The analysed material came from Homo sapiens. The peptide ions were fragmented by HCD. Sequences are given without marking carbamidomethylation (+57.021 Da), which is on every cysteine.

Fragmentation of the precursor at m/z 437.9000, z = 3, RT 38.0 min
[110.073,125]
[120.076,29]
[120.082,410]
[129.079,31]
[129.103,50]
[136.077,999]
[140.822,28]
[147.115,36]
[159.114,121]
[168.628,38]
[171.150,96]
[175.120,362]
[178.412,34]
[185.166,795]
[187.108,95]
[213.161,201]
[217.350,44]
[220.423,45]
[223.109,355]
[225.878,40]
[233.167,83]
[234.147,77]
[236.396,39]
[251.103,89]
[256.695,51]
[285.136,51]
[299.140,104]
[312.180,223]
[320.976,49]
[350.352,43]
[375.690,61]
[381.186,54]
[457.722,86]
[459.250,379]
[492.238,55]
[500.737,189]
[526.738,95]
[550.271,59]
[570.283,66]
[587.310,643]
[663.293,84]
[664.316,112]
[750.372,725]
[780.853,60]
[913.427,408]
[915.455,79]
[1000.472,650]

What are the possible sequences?
LVVSYYQFHR
Est. probability: 90%
Close rivals: none close

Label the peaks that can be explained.
110.073: Imm-H, 120.082: Imm-F, 136.077: Imm-Y, 159.114: int VS-CO, 175.120: y1+, 185.166: a2+, 187.108: int VS, 213.161: b2+, 223.109: int SY-CO, 251.103: int SY, 285.136: int FH, 312.180: y2+, 375.690: y5++, 459.250: y3+, 500.737: y7++, 550.271: y8++, 570.283: y4-NH3+, 587.310: y4+, 750.372: y5+, 913.427: y6+, 1000.472: y7+

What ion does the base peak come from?
The peak at m/z 136.077 is Imm-Y: the immonium ion of tyrosine.

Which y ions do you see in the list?
y1, y2, y3, y4, y5, y6, y7 and y8.